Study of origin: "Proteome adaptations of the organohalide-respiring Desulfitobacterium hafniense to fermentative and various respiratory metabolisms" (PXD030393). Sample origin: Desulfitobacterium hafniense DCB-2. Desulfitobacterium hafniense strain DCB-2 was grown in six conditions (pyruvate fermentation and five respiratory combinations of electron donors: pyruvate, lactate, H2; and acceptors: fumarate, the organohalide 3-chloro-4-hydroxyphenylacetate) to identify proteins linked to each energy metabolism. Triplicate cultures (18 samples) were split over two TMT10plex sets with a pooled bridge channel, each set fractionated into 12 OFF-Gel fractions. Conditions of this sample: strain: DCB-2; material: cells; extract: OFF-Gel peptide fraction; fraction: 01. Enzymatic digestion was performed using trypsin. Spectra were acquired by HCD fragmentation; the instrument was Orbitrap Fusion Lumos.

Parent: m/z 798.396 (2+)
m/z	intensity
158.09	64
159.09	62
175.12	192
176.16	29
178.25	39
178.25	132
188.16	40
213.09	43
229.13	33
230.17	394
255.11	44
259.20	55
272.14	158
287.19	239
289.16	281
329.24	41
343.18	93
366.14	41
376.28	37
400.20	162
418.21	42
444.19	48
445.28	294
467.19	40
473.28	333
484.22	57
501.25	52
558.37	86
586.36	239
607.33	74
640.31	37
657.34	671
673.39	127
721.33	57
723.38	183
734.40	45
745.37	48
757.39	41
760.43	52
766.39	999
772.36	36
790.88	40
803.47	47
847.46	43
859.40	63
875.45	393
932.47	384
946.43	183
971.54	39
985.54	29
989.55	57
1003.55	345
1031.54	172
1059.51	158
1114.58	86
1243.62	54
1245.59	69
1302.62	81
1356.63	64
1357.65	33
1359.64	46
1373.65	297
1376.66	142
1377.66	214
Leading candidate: (tmt)-GWISSDGVM(ox)ENR
Match probability: 0.99
Molecular formula: C64[13C]4H107N18[15N]O23S | Theoretical neutral mass: 1594.7612 Da | Share of listed intensity explained: 75% | Protein match: Uncharacterized protein (Dhaf_4385, B8FVI8) | Species: Desulfitobacterium hafniense | Observed mass: 1594.777 Da | Residues whose order the peaks leave open: none
Explained peaks:
| m/z | ion |
|---|---|
| 158.09 | y1-NH3+ |
| 159.09 | imm. W |
| 175.12 | y1+ |
| 230.17 | cleaved tag |
| 259.20 | a1+ |
| 272.14 | y2-NH3+ |
| 287.19 | b1+ |
| 289.16 | y2+ |
| 400.20 | y3-H2O+ |
| 418.21 | y3+ |
| 445.28 | a2+ |
| 473.28 | b2+ |
| 501.25 | y4-CH4SO+ |
| 558.37 | a3+ |
| 586.36 | b3+ |
| 657.34 | y6-CH4SO+ |
| 673.39 | b4+ |
| 721.33 | y6+ |
| 760.43 | b5+ |
| 766.39 | p-CH4SO++ |
| 772.36 | y7-CH4SO+ |
| 847.46 | a6+ |
| 859.40 | y8-CH4SO+ |
| 875.45 | b6+ |
| 932.47 | b7+ |
| 946.43 | y9-CH4SO+ |
| 1003.55 | a8+ |
| 1031.54 | b8+ |
| 1059.51 | y10-CH4SO+ |
| 1114.58 | b9-CH4SO+ |
| 1243.62 | b10-CH4SO+ |
| 1245.59 | y11-CH4SO+ |